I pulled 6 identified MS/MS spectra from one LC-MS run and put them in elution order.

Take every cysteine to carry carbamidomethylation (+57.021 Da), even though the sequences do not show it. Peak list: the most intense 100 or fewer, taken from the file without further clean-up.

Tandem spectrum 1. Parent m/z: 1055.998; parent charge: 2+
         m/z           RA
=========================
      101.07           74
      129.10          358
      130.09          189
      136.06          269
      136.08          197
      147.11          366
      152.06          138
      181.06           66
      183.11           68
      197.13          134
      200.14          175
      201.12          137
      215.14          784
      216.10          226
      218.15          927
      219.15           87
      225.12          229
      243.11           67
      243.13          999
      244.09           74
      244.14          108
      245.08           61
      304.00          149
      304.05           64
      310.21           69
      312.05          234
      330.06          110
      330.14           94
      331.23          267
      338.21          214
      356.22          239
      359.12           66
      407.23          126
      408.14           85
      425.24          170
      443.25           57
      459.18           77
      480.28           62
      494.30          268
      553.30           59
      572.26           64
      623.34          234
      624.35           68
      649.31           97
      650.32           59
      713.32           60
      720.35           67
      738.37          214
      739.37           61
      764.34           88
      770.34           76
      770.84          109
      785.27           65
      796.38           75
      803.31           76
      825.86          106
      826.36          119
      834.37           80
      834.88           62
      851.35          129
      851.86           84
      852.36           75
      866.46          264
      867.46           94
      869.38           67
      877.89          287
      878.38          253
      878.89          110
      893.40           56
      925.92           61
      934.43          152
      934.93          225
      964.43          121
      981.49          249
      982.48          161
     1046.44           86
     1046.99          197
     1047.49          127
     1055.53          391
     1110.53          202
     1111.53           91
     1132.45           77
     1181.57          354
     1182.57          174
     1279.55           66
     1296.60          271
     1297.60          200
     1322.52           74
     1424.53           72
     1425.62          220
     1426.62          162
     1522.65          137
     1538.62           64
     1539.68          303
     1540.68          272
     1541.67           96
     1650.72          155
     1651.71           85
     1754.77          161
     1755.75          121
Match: ELLSQNEDAEDKDEYIAK at M+1, probability 99%
Modifications: none
Cleavages seen: 16 of 17
Precursor neutral mass: 2109.981 Da (M+1 peak)
Residues the ladder does not order: E1-L2
Peak annotations:
* 147.11 = y1+
* 218.15 = y2+
* 331.23 = y3+
* 494.30 = y4+
* 623.34 = y5+
* 738.37 = y6+
* 866.46 = y7+
* 981.49 = y8+
* 1110.53 = y9+
* 1181.57 = y10+
* 1296.60 = y11+
* 1425.62 = y12+
* 713.32 = y12++
* 1539.68 = y13+
* 770.34 = y13++
* 834.37 = y14++
* 1754.77 = y15+
* 877.89 = y15++
* 934.43 = y16++
* 243.13 = b2+
* 356.22 = b3+
* 443.25 = b4+
* 129.10 = y1-H2O+
* 130.09 = y1-NH3+
* 200.14 = y2-H2O+
* 201.12 = y2-NH3+
* 720.35 = y6-H2O+
* 1522.65 = y13-NH3+
* 1650.72 = y14-NH3+
* 825.86 = y14-NH3++
* 869.38 = y15-NH3++
* 925.92 = y16-NH3++
* 225.12 = b2-H2O+
* 338.21 = b3-H2O+
* 425.24 = b4-H2O+
* 553.30 = b5-H2O+
* 796.38 = b7-H2O+
* 215.14 = a2+
* 1046.99 = precursor-NH3++
* 216.10 = int(SQ)
* 243.11 = int(QN)
* 244.09 = int(NE)
* 245.08 = int(ED)
* 330.14 = int(SQN)
* 359.12 = int(NED)
* 408.14 = int(DEY)
* 459.18 = int(SQNE)
* 101.07 = immonium Q
* 136.08 = immonium Y
* 219.15 = y2+ isotope
* 244.14 = b2+ isotope
* 624.35 = y5+ isotope
* 739.37 = y6+ isotope
* 770.84 = y13++ isotope
* 826.36 = y14-NH3++ isotope
* 834.88 = y14++ isotope
* 867.46 = y7+ isotope
* 934.93 = y16++ isotope
* 982.48 = y8+ isotope
* 1047.49 = precursor-NH3++ isotope
* 1111.53 = y9+ isotope
* 1182.57 = y10+ isotope
* 1297.60 = y11+ isotope
* 1426.62 = y12+ isotope
* 1540.68 = y13+ isotope
* 1541.67 = y13+ 2nd isotope

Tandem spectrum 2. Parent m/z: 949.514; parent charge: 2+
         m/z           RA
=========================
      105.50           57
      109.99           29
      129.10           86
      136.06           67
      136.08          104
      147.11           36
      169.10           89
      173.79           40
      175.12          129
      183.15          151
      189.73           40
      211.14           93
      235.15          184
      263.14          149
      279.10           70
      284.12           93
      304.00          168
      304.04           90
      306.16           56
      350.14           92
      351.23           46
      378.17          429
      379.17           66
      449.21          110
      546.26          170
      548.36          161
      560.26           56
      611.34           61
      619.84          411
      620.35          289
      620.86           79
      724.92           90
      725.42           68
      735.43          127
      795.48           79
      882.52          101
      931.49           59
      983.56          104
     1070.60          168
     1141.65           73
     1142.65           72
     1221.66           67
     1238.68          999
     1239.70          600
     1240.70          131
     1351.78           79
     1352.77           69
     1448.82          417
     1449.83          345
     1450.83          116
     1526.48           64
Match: VYDAPLPASTSPRPNLAK at M+1, probability 99%
Modifications: none
Cleavages seen: 11 of 17
Precursor neutral mass: 1897.013 Da (M+1 peak)
Residues the ladder does not order: V1-Y2, P12-A17
Peak annotations:
* 147.11 = y1+
* 795.48 = y7+
* 882.52 = y8+
* 983.56 = y9+
* 1070.60 = y10+
* 1141.65 = y11+
* 1238.68 = y12+
* 619.84 = y12++
* 1351.78 = y13+
* 1448.82 = y14+
* 724.92 = y14++
* 263.14 = b2+
* 378.17 = b3+
* 449.21 = b4+
* 546.26 = b5+
* 129.10 = y1-H2O+
* 1221.66 = y12-NH3+
* 611.34 = y12-NH3++
* 235.15 = a2+
* 169.10 = int(AP)
* 183.15 = int(PL-CO)
* 211.14 = int(PL)
* 279.10 = int(YD)
* 284.12 = int(DAP)
* 350.14 = int(YDA)
* 136.08 = immonium Y
* 379.17 = b3+ isotope
* 620.35 = y12++ isotope
* 725.42 = y14++ isotope
* 1142.65 = y11+ isotope
* 1449.83 = y14+ isotope
* 1450.83 = y14+ 2nd isotope

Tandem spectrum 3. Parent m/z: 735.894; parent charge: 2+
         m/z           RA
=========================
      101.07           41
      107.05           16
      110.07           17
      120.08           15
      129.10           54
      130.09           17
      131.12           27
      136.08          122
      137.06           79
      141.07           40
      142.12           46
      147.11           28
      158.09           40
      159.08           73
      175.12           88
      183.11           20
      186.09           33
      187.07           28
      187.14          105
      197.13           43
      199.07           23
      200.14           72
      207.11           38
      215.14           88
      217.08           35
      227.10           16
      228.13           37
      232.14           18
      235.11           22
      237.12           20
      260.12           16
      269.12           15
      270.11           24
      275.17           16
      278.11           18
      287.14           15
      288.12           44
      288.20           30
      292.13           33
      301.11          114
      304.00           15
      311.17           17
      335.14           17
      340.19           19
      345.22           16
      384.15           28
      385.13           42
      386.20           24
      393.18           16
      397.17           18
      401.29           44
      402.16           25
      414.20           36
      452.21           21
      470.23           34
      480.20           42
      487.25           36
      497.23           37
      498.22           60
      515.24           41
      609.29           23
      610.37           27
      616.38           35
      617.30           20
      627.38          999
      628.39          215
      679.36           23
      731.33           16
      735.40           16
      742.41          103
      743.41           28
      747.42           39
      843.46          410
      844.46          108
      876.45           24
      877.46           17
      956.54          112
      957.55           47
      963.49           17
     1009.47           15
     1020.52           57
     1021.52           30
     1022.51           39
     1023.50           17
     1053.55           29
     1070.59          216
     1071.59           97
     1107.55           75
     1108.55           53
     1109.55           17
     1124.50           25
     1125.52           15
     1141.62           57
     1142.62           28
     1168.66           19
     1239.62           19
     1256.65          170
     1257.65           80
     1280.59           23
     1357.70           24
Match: ITN[Deamidated]ANITDPEIIR, probability 95%
Modifications: deamidation on N3
Cleavages seen: 11 of 12
Precursor neutral mass: 1469.773 Da
Residues the ladder does not order: P9-E10
Peak annotations:
* 175.12 = y1+
* 288.20 = y2+
* 401.29 = y3+
* 627.38 = y5+
* 742.41 = y6+
* 843.46 = y7+
* 956.54 = y8+
* 1070.59 = y9+
* 1141.62 = y10+
* 1256.65 = y11+
* 1357.70 = y12+
* 679.36 = y12++
* 215.14 = b2+
* 515.24 = b5+
* 158.09 = y1-NH3+
* 1053.55 = y9-NH3+
* 1239.62 = y11-NH3+
* 197.13 = b2-H2O+
* 497.23 = b5-H2O+
* 498.22 = b5-NH3+
* 187.14 = a2+
* 487.25 = a5+
* 159.08 = int(N[Deamidated]A-CO)
* 186.09 = int(AN)
* 187.07 = int(N[Deamidated]A)
* 199.07 = int(TN[Deamidated]-H2O)
* 200.14 = int(NI-CO)
* 217.08 = int(TN[Deamidated])
* 227.10 = int(PE)
* 228.13 = int(NI)
* 270.11 = int(TN[Deamidated]A-H2O)
* 288.12 = int(TN[Deamidated]A)
* 301.11 = int(N[Deamidated]AN)
* 340.19 = int(PEI)
* 402.16 = int(TN[Deamidated]AN)
* 414.20 = int(N[Deamidated]ANI)
* 628.39 = y5+ isotope
* 743.41 = y6+ isotope
* 844.46 = y7+ isotope
* 957.55 = y8+ isotope
* 1071.59 = y9+ isotope
* 1142.62 = y10+ isotope
* 1257.65 = y11+ isotope

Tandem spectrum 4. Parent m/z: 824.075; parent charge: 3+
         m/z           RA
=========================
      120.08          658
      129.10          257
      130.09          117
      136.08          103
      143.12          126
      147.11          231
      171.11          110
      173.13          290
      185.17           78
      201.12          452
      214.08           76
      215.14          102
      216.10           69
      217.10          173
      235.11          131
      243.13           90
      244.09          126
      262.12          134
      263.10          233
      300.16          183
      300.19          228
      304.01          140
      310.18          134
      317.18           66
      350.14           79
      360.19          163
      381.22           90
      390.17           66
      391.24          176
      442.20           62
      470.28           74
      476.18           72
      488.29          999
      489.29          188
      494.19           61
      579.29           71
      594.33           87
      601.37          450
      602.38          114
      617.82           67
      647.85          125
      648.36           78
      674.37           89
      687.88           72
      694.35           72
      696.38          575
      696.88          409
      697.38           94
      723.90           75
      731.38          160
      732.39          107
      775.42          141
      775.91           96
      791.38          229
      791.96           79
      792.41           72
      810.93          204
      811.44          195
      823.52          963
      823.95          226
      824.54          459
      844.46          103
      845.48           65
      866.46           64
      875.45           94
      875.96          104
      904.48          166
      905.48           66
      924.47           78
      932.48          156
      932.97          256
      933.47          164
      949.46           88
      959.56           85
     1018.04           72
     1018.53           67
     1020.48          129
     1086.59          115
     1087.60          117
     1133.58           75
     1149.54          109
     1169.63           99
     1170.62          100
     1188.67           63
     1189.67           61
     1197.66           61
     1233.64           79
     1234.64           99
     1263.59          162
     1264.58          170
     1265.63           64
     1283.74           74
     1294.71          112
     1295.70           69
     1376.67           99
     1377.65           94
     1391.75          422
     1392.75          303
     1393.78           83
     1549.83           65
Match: FN[Deamidated]SSGINEAGTPPPRPMDIPPFK, probability 95%
Modifications: deamidation on N2
Cleavages seen: 14 of 22
Precursor neutral mass: 2469.203 Da
Residues the ladder does not order: F1-N2, S4-G5, G10-T11, P14-D18, P21-F22
Peak annotations:
* 147.11 = y1+
* 391.24 = y3+
* 488.29 = y4+
* 601.37 = y5+
* 1197.66 = y10+
* 1294.71 = y11+
* 647.85 = y11++
* 1391.75 = y12+
* 696.38 = y12++
* 1549.83 = y14+
* 775.42 = y14++
* 810.93 = y15++
* 875.45 = y16++
* 932.48 = y17++
* 263.10 = b2+
* 350.14 = b3+
* 494.19 = b5+
* 129.10 = y1-H2O+
* 130.09 = y1-NH3+
* 470.28 = y4-H2O+
* 866.46 = y16-H2O++
* 476.18 = b5-H2O+
* 235.11 = a2+
* 143.12 = int(GI-CO)
* 171.11 = int(GI)
* 216.10 = int(NE-CO)
* 244.09 = int(NE)
* 120.08 = immonium F
* 489.29 = y4+ isotope
* 602.38 = y5+ isotope
* 648.36 = y11++ isotope
* 696.88 = y12++ isotope
* 697.38 = y12++ 2nd isotope
* 775.91 = y14++ isotope
* 811.44 = y15++ isotope
* 875.96 = y16++ isotope
* 1295.70 = y11+ isotope
* 1392.75 = y12+ isotope

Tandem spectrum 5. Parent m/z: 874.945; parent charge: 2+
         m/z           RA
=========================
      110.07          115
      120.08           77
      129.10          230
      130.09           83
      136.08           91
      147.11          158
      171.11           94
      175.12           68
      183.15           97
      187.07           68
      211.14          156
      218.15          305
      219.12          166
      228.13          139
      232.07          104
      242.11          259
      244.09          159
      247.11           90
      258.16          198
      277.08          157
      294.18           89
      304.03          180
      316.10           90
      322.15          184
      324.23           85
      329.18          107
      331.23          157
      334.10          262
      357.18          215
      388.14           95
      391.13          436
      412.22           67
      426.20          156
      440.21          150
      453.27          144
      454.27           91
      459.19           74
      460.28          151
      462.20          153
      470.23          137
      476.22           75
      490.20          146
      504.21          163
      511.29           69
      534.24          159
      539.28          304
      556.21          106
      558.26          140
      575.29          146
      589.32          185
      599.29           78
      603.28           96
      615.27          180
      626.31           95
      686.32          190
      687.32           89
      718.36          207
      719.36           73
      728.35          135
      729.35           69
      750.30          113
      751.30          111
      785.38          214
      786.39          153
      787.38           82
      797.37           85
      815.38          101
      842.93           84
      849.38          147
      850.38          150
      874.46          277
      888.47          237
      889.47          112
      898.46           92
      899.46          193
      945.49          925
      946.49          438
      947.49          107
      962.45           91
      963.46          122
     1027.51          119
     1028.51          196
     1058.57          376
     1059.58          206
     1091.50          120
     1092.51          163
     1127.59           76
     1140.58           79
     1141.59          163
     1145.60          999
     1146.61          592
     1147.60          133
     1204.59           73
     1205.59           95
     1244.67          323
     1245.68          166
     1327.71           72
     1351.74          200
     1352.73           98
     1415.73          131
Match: IGGEM[Oxidation]VSLGGIEEEIAK at M+1, probability 99%
Modifications: oxidation on M5
Cleavages seen: 14 of 16
Precursor neutral mass: 1747.875 Da (M+1 peak)
Residues the ladder does not order: I1-G2, G10-I11
Peak annotations:
* 147.11 = y1+
* 218.15 = y2+
* 331.23 = y3+
* 460.28 = y4+
* 589.32 = y5+
* 718.36 = y6+
* 888.47 = y8+
* 945.49 = y9+
* 1058.57 = y10+
* 1145.60 = y11+
* 1244.67 = y12+
* 171.11 = b2+
* 228.13 = b3+
* 357.18 = b4+
* 504.21 = b5+
* 603.28 = b6+
* 129.10 = y1-H2O+
* 130.09 = y1-NH3+
* 1127.59 = y11-H2O+
* 1327.71 = y13-CH4SO+
* 440.21 = b5-CH4SO+
* 539.28 = b6-CH4SO+
* 626.31 = b7-CH4SO+
* 329.18 = a4+
* 476.22 = a5+
* 575.29 = a6+
* 244.09 = int(GGE)
* 316.10 = int(GEM[Oxidation]-H2O)
* 334.10 = int(GEM[Oxidation])
* 388.14 = int(EEE)
* 391.13 = int(GGEM[Oxidation])
* 889.47 = y8+ isotope
* 946.49 = y9+ isotope
* 947.49 = y9+ 2nd isotope
* 1059.58 = y10+ isotope
* 1146.61 = y11+ isotope
* 1147.60 = y11+ 2nd isotope
* 1245.68 = y12+ isotope

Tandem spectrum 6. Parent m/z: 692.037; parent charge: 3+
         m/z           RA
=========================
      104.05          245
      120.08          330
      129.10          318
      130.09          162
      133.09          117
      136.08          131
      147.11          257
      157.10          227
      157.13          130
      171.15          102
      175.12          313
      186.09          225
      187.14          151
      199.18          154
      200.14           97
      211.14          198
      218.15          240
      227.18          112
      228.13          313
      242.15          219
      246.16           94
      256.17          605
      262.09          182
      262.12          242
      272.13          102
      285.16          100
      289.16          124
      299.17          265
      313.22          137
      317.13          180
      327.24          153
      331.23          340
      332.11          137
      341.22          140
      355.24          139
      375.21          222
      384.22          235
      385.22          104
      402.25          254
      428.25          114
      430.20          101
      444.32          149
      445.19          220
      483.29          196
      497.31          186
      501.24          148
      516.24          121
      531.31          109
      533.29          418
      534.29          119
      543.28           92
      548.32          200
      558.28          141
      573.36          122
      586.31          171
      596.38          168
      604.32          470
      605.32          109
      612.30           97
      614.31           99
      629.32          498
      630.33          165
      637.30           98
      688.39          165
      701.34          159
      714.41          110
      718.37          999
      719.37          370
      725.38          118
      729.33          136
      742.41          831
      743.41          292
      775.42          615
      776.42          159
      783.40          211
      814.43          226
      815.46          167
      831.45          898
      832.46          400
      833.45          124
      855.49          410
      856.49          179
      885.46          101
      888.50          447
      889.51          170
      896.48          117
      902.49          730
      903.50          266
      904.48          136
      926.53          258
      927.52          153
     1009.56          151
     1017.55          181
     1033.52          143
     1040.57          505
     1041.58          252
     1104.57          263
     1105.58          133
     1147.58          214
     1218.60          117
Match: KASDNLIIANMALNAMLNR at M+1, probability 99%
Modifications: none
Cleavages seen: 15 of 18
Precursor neutral mass: 2073.089 Da (M+1 peak)
Residues the ladder does not order: K1-A2, S3-N5
Peak annotations:
* 175.12 = y1+
* 289.16 = y2+
* 402.25 = y3+
* 533.29 = y4+
* 604.32 = y5+
* 718.37 = y6+
* 831.45 = y7+
* 902.49 = y8+
* 1033.52 = y9+
* 1147.58 = y10+
* 1218.60 = y11+
* 200.14 = b2+
* 516.24 = b5+
* 629.32 = b6+
* 742.41 = b7+
* 855.49 = b8+
* 428.25 = b8++
* 926.53 = b9+
* 1040.57 = b10+
* 586.31 = b11++
* 272.13 = y2-NH3+
* 701.34 = y6-NH3+
* 814.43 = y7-NH3+
* 885.46 = y8-NH3+
* 612.30 = b6-NH3+
* 725.38 = b7-NH3+
* 714.41 = a7+
* 186.09 = int(AN)
* 199.18 = int(LI-CO)
* 227.18 = int(LI)
* 228.13 = int(NL)
* 299.17 = int(IAN)
* 317.13 = int(ANM)
* 341.22 = int(NLI)
* 104.05 = immonium M
* 534.29 = y4+ isotope
* 605.32 = y5+ isotope
* 630.33 = b6+ isotope
* 719.37 = y6+ isotope
* 743.41 = b7+ isotope
* 832.46 = y7+ isotope
* 856.49 = b8+ isotope
* 903.50 = y8+ isotope
* 1041.58 = b10+ isotope

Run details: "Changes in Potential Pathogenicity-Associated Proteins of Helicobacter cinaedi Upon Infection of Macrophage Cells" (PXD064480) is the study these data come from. Sample species: Helicobacter cinaedi CCUG 18818 = ATCC BAA-847. Bacterial cells lysed in SDS/urea, reduced with DTT, alkylated with iodoacetamide, trypsin digested, StageTip desalted; nanoLC on 50 cm C18 column, Q Exactive HF-X DDA top-15 HCD; Mascot and X! Tandem search. Experimental condition: strain: ATCC BAA-847. The digest was prepared with trypsin.